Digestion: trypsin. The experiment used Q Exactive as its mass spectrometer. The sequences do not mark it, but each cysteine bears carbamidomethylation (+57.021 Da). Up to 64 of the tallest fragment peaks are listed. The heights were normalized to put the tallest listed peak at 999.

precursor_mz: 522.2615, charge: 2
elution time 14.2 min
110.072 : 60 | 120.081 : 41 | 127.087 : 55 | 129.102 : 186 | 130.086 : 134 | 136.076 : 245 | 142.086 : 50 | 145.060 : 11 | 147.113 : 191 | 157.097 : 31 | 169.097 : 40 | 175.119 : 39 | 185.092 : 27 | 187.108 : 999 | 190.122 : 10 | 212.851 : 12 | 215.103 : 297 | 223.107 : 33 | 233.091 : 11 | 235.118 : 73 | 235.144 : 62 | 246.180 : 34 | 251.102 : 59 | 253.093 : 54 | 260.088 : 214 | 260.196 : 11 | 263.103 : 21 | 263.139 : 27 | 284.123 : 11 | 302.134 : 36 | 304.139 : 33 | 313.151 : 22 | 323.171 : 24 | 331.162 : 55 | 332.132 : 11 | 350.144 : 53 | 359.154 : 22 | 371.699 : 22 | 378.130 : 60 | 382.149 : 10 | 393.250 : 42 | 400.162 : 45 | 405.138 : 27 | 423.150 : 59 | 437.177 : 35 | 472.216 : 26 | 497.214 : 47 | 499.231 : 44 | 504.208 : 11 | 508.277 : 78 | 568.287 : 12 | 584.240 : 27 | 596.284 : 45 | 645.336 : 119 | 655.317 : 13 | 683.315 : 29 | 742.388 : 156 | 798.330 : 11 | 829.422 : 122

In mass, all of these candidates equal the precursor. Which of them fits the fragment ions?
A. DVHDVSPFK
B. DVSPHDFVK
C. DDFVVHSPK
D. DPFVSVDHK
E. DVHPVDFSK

Candidate B. Series b and y, matched ions: 3 for A, 11 for B, 2 for C, 2 for D and 3 for E.

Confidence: 99%
Assigned peaks:
mz,ion
110.07,Imm-H
120.08,Imm-F
129.10,y1-18
130.09,y1-17
147.11,y1
157.10,internal SP-28
185.09,internal SP
187.11,a2
215.10,b2
235.12,internal PH
246.18,y2
253.09,internal HD
263.10,internal DF
284.12,b3-18
302.13,b3
323.17,y5^2
350.14,internal PHD
371.70,y6^2
393.25,y3
400.16,internal HDF
437.18,internal SPHD
497.21,internal PHDF
499.23,internal HDFV
508.28,y4
596.28,internal PHDFV
645.34,y5
742.39,y6
829.42,y7